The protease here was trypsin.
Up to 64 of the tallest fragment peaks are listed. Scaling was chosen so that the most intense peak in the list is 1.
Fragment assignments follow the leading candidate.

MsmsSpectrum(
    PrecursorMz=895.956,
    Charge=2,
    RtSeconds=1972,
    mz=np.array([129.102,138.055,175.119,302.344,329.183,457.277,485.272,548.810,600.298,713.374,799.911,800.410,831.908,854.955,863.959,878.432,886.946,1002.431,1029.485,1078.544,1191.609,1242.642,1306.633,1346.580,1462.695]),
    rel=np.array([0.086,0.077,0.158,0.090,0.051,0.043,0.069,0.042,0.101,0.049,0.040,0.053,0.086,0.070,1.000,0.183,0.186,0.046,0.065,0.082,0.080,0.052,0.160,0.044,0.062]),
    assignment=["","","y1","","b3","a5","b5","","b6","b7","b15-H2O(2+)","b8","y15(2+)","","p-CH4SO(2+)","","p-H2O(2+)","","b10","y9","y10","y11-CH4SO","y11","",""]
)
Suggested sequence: KAEGVDLSNDKM[Oxidation]ALQR
Confidence: very high
PTMs: oxidation on M12 | Cleavages seen: 8 of 15 | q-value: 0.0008 | Residues the ladder does not order: A2-E3, G4-V5, N9-D10, K11-Q15